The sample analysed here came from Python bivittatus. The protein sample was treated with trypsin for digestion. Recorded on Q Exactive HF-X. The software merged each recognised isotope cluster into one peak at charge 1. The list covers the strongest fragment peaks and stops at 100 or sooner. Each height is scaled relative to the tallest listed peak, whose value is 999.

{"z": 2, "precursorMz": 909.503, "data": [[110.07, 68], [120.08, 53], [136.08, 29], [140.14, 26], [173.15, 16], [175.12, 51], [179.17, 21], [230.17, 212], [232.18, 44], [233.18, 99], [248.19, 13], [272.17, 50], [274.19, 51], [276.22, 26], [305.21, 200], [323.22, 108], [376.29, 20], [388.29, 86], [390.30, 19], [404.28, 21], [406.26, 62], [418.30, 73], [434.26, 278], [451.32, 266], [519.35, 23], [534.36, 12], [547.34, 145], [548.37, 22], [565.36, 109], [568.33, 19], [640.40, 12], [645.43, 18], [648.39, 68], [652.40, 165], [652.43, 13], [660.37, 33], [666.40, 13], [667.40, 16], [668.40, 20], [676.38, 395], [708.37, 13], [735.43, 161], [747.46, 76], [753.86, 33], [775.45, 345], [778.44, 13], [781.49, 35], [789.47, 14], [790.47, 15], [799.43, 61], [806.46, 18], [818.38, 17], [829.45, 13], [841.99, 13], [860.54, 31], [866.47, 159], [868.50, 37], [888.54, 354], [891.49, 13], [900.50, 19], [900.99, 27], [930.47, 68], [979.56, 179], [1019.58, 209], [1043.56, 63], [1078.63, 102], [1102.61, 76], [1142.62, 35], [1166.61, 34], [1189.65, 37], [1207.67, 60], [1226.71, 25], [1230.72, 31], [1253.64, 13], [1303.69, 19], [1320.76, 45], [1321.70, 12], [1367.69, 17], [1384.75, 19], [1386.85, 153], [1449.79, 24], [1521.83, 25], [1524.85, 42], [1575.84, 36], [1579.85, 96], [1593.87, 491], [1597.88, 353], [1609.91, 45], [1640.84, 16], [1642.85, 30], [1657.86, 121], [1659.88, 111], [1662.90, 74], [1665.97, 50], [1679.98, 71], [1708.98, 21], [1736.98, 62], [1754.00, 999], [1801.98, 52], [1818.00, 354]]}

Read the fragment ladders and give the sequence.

The precursor at m/z 909.503, charge 2+, has a neutral mass of 1816.991 Da.

The y-ion series, read from the C-terminus, with a start of 19.018 (water plus a proton):
y1 451.32: +432.30 = K(+304.21)
y2 565.36: +114.04 = N
y3 652.40: +87.04 = S
y4 799.43: +147.03 = M(+15.99)
y5 930.47: +131.04 = M
y6 1043.56: +113.09 = L/I
y7 1142.62: +99.06 = V
y9 1384.75: +242.13 = a gap that could be E + L/I
What remains between the final y ion and the whole peptide (MH+)? 433.25 = E with the terminal +304.21

The b series is read from the N-terminus and starts from a proton (1.007):
b1 434.26: +433.25 = E with the terminal +304.21
b2 547.34: +113.08 = L/I
b3 676.38: +129.04 = E
b4 775.45: +99.07 = V
b5 888.54: +113.09 = L/I
b6 1019.58: +131.04 = M
b7 1166.61: +147.03 = M(+15.99)
b8 1253.64: +87.03 = S
b9 1367.69: +114.05 = N
Beyond the last b ion, up to the whole peptide (MH+, less water): 432.30 = K(+304.21)

The peptide [+304.2071]-ELEVLMM[+15.9949]SNK[+304.2071] is the match, with a theoretical mass of 1816.992 Da. The ladders do not distinguish L from I.

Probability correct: 0.99
Peak assignments: 676.38 = b3; 1818.00 = prec; 888.54 = b5; 775.45 = b4; 434.26 = b1; 451.32 = y1; 1019.58 = b6; 305.21 = tag ion; 979.56 = y6-64; 652.40 = y3; 735.43 = y4-64; 866.47 = y5-64; 547.34 = b2; 565.36 = y2; 1078.63 = y7-64; 747.46 = a4; 1102.61 = b7-64; 648.39 = a3; 930.47 = y5; 1043.56 = y6; 406.26 = a1; 799.43 = y4; 1207.67 = y8-64; 1320.76 = y9-64; 1189.65 = b8-64; 1142.62 = y7; 1166.61 = b7; 860.54 = a5; 900.99 = prec-17^2; 519.35 = a2; 1384.75 = y9; 900.50 = prec-18^2; 1303.69 = b9-64; 1367.69 = b9; 1253.64 = b8